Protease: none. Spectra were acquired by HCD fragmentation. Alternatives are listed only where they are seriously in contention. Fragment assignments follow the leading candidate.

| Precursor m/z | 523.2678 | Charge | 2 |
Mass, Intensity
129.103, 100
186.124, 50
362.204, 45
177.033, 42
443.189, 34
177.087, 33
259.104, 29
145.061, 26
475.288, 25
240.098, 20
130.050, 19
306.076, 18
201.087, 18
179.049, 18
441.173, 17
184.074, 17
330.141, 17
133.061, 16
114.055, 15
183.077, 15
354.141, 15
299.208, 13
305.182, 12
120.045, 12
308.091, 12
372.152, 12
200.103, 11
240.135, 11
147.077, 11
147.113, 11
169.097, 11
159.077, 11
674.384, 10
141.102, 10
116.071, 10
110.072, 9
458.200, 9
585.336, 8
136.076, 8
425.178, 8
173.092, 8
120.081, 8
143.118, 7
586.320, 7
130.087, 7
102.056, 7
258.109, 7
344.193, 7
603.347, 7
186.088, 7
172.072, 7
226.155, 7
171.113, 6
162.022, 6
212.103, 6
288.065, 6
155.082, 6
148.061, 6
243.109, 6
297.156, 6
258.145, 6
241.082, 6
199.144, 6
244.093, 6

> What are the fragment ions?
  177.087 y2 +SA
  305.182 y3 +K
  362.204 y4 +G
  475.288 y5 +I
  603.347 y6 +Q
  674.384 y7 +A
  114.055 b1 +[Acetyl]-A
  201.087 b2 +S
  258.109 b3 +G
  372.152 b4 +N
  443.189 b5 +A
  159.077 y2-H2O
  344.193 y4-H2O
  585.336 y6-H2O
  586.320 y6-NH3
  183.077 b2-H2O
  240.098 b3-H2O
  354.141 b4-H2O
  425.178 b5-H2O
  173.092 a2
  243.109 GNA internal
  259.104 SGN internal
  299.208 IGK internal
  330.141 SGNA internal

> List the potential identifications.
[Acetyl]-ASGNAQIGKSA
Estimated confidence: confident, 99%

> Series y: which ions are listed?
y2, y3, y4, y5, y6 and y7.

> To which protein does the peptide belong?
Peroxiredoxin-2 (Prdx2, Q61171), residues 2 to 12.

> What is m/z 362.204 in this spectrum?
The annotation at m/z 362.204 is y4, which stands for the last 4 residues (GKSA), charge 1+.

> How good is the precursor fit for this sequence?
The error is +1.0 ppm relative to the theoretical m/z of 523.2673.